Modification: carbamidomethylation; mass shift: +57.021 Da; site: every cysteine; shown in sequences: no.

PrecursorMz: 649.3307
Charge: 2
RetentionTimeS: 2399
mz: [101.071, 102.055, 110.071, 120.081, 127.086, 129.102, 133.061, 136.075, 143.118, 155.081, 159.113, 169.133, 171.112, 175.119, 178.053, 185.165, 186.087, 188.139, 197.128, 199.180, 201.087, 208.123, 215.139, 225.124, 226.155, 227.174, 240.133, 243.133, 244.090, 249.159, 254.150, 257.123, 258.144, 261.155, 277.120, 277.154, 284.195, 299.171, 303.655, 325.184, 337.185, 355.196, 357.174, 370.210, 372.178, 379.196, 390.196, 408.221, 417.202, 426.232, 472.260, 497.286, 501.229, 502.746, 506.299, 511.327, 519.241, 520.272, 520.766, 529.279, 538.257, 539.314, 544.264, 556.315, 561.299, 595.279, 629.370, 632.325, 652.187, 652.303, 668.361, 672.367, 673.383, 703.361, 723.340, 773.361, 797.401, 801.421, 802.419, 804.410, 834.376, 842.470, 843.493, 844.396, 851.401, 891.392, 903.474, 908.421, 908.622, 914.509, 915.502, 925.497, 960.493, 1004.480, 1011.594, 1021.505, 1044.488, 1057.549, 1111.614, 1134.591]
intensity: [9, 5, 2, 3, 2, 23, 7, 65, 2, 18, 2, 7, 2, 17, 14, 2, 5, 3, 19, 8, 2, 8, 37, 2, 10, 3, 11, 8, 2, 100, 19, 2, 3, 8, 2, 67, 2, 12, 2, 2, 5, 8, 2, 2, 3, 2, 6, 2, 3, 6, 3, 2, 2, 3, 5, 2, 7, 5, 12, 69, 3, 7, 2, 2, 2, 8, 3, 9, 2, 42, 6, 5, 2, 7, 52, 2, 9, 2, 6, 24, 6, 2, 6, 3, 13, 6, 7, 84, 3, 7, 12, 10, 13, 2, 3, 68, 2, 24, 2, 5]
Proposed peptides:
* YLLGQAGGSFER | 99%
PTMs: none; Elemental formula: C58H88N16O18; Precursor error: +0.5 ppm; Observed mass: 1296.647 Da; Order not shown by the fragments: S9-E11
Identified fragments: 101.071 imm Q, 102.055 imm E, 120.081 imm F, 136.075 imm Y, 143.118 internal LG-CO, 171.112 internal LG, 175.119 y1+, 186.087 internal GQ, 199.180 internal LL-CO, 227.174 internal LL, 249.159 a2+, 257.123 internal GQA, 277.120 internal FE, 277.154 b2+, 284.195 internal LLG, 299.171 internal LGQ, 370.210 internal LGQA, 417.202 y8-H2O++, 502.746 y10-NH3++, 538.257 y4+, 595.279 y5+, 652.303 y6+, 723.340 y7+, 834.376 y8-NH3+, 851.401 y8+, 891.392 y9-NH3+, 908.421 y9+, 1004.480 y10-NH3+, 1021.505 y10+, 1134.591 y11+

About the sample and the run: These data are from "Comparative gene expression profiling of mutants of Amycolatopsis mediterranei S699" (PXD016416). Sample origin: Amycolatopsis mediterranei S699. Sample conditions: material: cells. Digest: trypsin. Run on Q Exactive.